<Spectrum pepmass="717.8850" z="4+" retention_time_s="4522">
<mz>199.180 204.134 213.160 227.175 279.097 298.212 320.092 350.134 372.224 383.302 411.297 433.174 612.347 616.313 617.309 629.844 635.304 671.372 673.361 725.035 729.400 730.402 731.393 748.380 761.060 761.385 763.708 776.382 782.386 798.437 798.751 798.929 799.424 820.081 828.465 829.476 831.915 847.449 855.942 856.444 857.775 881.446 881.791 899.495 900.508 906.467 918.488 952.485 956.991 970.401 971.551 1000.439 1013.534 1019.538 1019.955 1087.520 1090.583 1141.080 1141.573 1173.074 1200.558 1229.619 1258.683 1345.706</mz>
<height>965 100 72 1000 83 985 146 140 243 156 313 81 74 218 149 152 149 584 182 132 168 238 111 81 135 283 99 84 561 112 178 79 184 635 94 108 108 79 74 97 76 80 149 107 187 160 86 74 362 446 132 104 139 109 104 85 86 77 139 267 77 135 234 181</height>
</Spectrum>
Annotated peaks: 204.134: y2 +GK; 372.224: y4 +PA; 671.372: y7 +PTT; 1090.583: y11; 1258.683: y13 +PA; 629.844: y13 2+; 1345.706: y14 +S; 673.361: y14 2+; 798.437: y16 2+ +HI; 855.942: y17 2+ +D; 906.467: y18 2+ +T; 956.991: y19 2+ +T; 1013.534: y20 2+ +I; 725.035: y21 3+ +M[Oxidation]; 1173.074: y23 2+ +GD; 782.386: y23 3+; 1229.619: y24 2+ +L; 820.081: y24 3+; 857.775: y25 3+ +I; 881.446: y26 3+ +A; 227.175: b2 +IL; 298.212: b3 +A; 411.297: b4 +I; 918.488: b18 2+; 799.424: b23 3+; 1141.080: y23-CH4SO 2+; 199.180: a2; 383.302: a4; 320.092: GDM[Oxidation] internal; 433.174: LGDM[Oxidation] internal; 856.444: y17 2+ M+1; 1141.573: y23-CH4SO 2+ M+1
ID: ILAILGDM[Oxidation]ITTDHISPAGSFKPTTPAGK
Probability correct: 99%
Mods: oxidation on M8
Elemental formula: C128H210N32O40S
Monoisotopic mass: 2867.5103 Da
Error: +0.2 ppm
Explained intensity: 67%
Bonds covered: 18 of 27

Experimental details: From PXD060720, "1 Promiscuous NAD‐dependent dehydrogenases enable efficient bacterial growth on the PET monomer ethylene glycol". The sample comes from Paracoccus denitrificans SD1. Experimental condition: material: cells. Cleaved with trypsin. Spectra from Orbitrap Exploris 480, fragmentation method HCD.